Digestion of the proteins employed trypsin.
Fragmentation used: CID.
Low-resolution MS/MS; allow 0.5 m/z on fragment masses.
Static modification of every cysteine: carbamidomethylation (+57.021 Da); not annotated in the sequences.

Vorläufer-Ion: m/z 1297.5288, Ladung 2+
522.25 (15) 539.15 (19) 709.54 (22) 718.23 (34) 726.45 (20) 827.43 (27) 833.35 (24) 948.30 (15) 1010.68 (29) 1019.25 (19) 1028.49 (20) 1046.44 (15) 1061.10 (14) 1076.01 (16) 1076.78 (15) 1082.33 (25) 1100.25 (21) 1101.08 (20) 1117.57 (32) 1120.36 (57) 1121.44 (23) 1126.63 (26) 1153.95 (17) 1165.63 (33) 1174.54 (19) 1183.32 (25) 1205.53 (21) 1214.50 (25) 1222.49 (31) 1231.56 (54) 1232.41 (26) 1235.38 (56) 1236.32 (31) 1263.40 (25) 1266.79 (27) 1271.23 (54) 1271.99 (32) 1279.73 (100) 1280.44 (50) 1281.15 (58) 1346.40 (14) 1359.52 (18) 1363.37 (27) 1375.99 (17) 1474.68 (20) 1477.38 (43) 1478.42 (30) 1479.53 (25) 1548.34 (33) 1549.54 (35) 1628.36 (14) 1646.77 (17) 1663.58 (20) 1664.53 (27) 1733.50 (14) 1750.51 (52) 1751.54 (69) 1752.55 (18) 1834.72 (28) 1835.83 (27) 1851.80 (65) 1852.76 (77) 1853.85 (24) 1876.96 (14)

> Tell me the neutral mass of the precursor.
2593.043 Da, the result of (m/z minus 1.00728) times 2.

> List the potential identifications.
DNLTLWTSDANQDGDDDREGENN, very high, 99%

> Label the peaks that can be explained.
718.23 -> y6, 833.35 -> y7, 948.30 -> y8, 1120.36 -> y10, 1235.38 -> y11, 1363.37 -> y12, 1477.38 -> y13, 1548.34 -> y14, 1663.58 -> y15, 1750.51 -> y16, 1851.80 -> y17, 1019.25 -> y18(2+), 1076.01 -> y19(2+), 1126.63 -> y20(2+), 1183.32 -> y21(2+), 1046.44 -> b9, 1117.57 -> b10, 1231.56 -> b11, 1359.52 -> b12, 1474.68 -> b13, 1646.77 -> b15, 1346.40 -> y12-NH3, 539.15 -> b5-H2O, 726.45 -> b6-NH3, 827.43 -> b7-NH3, 1028.49 -> b9-H2O, 1100.25 -> b10-NH3, 1214.50 -> b11-NH3, 1121.44 -> y10 iso1, 1232.41 -> b11 iso1, 1236.32 -> y11 iso1, 1478.42 -> y13 iso1, 1751.54 -> y16 iso1, 1852.76 -> y17 iso1

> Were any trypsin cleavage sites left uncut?
The chain stayed uncut after R18, which makes 1.

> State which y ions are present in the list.
y6, y7, y8, y10, y11, y12, y13, y14, y15, y16, y17, y18, y19, y20 and y21.

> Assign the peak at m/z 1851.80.
At m/z 1851.80: y17, corresponding to the last 17 residues (TSDANQDGDDDREGENN), charge 1+.

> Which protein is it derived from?
14-3-3 protein zeta (CGI_10014966, K1P9N7), residues 282 to 304; it is shared, with other genes numbering 1.